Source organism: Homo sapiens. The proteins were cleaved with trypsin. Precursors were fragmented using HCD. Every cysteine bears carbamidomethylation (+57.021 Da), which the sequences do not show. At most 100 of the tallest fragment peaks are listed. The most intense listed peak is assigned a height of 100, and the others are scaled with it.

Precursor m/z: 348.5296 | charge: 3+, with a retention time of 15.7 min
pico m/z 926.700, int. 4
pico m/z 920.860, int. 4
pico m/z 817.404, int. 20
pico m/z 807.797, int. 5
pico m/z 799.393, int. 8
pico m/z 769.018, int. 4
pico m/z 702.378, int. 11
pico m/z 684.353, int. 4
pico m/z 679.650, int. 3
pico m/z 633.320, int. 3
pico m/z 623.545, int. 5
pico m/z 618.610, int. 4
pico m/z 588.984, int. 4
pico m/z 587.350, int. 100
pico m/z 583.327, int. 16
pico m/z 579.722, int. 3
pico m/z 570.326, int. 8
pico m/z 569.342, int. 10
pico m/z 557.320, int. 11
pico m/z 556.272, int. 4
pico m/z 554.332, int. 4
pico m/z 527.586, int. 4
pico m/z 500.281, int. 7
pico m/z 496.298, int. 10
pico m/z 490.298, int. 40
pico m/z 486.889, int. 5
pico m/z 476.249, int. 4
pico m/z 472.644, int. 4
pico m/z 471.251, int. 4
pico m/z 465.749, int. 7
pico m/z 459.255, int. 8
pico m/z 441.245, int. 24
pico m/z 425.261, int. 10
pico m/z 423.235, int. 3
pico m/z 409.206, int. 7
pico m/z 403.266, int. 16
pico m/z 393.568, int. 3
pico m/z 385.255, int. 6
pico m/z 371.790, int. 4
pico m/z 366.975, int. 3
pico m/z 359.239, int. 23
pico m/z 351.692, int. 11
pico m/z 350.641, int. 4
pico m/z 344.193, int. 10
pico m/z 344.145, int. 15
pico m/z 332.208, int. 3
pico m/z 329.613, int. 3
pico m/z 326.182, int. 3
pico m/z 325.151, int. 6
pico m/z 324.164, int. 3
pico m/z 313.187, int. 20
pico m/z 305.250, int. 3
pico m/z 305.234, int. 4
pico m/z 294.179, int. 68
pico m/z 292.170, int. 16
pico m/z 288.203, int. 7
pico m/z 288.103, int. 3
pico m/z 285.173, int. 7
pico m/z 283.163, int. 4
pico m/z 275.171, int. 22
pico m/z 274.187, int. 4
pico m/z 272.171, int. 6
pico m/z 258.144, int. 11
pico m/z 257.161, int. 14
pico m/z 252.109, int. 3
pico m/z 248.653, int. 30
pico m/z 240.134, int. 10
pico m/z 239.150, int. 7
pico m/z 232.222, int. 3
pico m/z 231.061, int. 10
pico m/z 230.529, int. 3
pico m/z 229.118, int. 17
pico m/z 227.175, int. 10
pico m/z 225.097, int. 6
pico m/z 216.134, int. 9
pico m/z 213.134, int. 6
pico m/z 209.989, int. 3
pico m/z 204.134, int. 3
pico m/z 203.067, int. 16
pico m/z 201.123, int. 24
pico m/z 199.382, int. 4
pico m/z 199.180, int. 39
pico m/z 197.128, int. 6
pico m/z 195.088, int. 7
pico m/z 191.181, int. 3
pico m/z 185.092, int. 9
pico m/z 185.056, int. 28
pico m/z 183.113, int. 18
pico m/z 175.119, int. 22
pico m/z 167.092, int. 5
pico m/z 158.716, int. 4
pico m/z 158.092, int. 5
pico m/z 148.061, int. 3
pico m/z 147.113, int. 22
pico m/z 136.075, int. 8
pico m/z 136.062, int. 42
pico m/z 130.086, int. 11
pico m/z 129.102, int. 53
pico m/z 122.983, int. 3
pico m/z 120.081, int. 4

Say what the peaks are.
{"147.113": "y1 +K", "275.171": "y2 +Q", "403.266": "y3 +K", "490.298": "y4 +S", "587.350": "y5 +P", "294.179": "y5^2+", "702.378": "y6 +D", "351.692": "y6^2+", "817.404": "y7 +D", "409.206": "y7^2+", "465.749": "y8^2+ +L", "227.175": "b2 +LL", "129.102": "y1-18", "130.086": "y1-17", "257.161": "y2-18", "258.144": "y2-17", "385.255": "y3-18", "569.342": "y5-18", "570.326": "y5-17", "285.173": "y5-18^2+", "799.393": "y7-18", "199.180": "a2", "313.187": "internal PSK", "326.182": "internal SKQ-18", "344.145": "internal LDD", "344.193": "internal SKQ", "441.245": "internal PSKQ"}

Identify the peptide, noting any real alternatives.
{"LLDDPSKQK": "firm, 99%"}